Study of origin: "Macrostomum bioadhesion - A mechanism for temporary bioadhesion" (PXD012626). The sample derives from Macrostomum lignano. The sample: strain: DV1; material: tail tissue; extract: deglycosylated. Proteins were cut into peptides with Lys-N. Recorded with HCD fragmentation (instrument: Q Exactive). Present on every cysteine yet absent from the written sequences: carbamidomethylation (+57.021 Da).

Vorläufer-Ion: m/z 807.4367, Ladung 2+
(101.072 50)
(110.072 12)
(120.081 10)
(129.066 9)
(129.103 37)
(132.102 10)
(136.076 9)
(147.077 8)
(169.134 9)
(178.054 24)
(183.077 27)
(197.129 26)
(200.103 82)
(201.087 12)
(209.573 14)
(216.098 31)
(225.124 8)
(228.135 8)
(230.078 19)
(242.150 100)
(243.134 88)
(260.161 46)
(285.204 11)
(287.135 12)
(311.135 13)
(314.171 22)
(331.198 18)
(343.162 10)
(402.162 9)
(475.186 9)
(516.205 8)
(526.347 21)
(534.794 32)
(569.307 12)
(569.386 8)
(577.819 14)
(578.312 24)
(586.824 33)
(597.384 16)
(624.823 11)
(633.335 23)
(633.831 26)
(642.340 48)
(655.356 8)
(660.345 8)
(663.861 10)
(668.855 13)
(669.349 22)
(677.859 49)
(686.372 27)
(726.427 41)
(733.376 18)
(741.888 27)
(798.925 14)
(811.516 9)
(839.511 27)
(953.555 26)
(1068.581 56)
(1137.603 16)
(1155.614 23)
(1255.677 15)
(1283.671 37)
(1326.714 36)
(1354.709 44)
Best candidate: KRLQAELNDSQAQL - high
Formula: C67H116N22O24 | Precursor mass error: +3.4 ppm | Explained intensity: 80% | Backbone bonds with an ion: 11 of 13 | Measured neutral mass: 1612.859 Da
Peak annotations:
- 101.072: immonium Q
- 132.102: y1
- 183.077: internal AE-H2O
- 200.103: internal QA
- 201.087: internal AE
- 216.098: internal SQ
- 228.135: internal LN
- 230.078: internal ND
- 242.150: y2-H2O
- 243.134: y2-NH3
- 260.161: y2
- 285.204: b2
- 287.135: internal SQA
- 314.171: y3-NH3
- 331.198: y3
- 343.162: internal LND
- 402.162: internal DSQA
- 526.347: b4
- 534.794: b9++
- 569.307: b10-H2O++
- 569.386: a5
- 578.312: b10++
- 597.384: b5
- 633.335: b11-H2O++
- 633.831: b11-NH3++
- 642.340: b11++
- 668.855: b12-H2O++
- 669.349: b12-NH3++
- 677.859: b12++
- 726.427: b6
- 733.376: b13-NH3++
- 741.888: b13++
- 798.925: precursor-NH3++
- 811.516: a7
- 839.511: b7
- 953.555: b8
- 1068.581: b9
- 1137.603: b10-H2O
- 1155.614: b10
- 1255.677: a11
- 1283.671: b11
- 1326.714: a12
- 1354.709: b12